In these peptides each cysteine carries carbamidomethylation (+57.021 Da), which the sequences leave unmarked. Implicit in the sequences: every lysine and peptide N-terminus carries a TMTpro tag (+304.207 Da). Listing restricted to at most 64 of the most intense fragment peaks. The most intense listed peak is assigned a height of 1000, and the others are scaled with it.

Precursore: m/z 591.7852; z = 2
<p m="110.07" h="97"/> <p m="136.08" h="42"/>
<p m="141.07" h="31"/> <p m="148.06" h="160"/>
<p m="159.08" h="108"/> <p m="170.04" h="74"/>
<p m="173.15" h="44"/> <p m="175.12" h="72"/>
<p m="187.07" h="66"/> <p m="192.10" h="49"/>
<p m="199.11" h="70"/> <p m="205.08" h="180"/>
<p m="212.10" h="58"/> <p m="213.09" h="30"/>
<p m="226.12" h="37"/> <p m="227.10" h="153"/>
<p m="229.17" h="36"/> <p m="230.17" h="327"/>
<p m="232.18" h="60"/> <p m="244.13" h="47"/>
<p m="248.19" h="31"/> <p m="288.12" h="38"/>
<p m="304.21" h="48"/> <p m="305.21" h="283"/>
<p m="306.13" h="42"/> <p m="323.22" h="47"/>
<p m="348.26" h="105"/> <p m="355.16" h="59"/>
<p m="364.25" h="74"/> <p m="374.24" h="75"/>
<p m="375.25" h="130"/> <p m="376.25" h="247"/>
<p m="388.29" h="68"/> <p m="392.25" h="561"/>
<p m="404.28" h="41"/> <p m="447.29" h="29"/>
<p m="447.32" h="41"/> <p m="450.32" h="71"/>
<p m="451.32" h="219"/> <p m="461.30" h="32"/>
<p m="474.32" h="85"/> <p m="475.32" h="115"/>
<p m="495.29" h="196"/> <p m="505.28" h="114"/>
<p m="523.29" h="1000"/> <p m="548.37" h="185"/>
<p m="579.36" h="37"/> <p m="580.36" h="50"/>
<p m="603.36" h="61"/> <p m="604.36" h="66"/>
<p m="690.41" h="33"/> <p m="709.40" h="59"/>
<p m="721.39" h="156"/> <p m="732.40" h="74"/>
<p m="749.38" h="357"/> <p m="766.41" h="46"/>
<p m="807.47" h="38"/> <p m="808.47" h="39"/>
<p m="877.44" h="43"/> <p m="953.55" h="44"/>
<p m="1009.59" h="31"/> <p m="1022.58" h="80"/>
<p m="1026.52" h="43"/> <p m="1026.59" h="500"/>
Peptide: SMPEQTGE (prob. 99%)
Theoretical neutral mass: 1181.5559 Da
Explained intensity: 45%
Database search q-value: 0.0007
Protein: Large ribosomal subunit protein eL30 (Rpl30, P62889)
Observed mass: 1181.556 Da
Explained peaks: y1 at 148.06; y2 at 205.08; y3 at 306.13; b1 at 392.25; b2 at 523.29; b4 at 749.38; b5 at 877.44; y2-18 at 187.07; y3-18 at 288.12; b2-18 at 505.28; a1 at 364.25; a2 at 495.29; a4 at 721.39; PEQ internal at 355.16; whole tag at 305.21

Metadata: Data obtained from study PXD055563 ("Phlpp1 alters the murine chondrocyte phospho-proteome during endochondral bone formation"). Source organism: Mus musculus. Conditions of this sample: material: chondrocytes; extract: total protein (unenriched); fraction: 11. Proteins were subjected to digestion with trypsin. Source instrument: Orbitrap Fusion Lumos.